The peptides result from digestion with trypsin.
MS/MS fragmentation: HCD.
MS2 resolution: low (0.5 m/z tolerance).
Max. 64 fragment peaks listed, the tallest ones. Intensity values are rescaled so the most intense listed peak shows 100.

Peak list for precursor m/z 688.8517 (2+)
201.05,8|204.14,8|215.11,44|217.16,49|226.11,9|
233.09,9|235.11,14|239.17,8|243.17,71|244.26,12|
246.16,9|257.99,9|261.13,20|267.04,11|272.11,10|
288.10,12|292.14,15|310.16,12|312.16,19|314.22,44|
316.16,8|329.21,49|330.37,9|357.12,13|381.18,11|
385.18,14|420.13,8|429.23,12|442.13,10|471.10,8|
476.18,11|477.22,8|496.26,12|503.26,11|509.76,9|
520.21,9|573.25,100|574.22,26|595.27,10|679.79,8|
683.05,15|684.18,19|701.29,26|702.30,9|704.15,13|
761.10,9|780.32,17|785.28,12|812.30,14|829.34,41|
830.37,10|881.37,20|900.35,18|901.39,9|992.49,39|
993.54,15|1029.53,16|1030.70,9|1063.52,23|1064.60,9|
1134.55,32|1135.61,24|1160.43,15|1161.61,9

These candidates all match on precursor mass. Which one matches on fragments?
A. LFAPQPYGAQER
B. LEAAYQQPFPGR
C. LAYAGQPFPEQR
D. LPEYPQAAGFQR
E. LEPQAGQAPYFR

B = LEAAYQQPFPGR.

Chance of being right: 0.99
Explained peaks:
215.11,a2
243.17,b2
312.16,y3-NH3
314.22,b3
329.21,y3
357.12,a4
385.18,b4
476.18,y4
520.21,a5
573.25,y5
574.22,y5 M+1
679.79,parent-H2O²⁺
701.29,y6
702.30,y6 M+1
829.34,y7
830.37,y7 M+1
992.49,y8
993.54,y8 M+1
1063.52,y9
1064.60,y9 M+1
1134.55,y10
1135.61,y10 M+1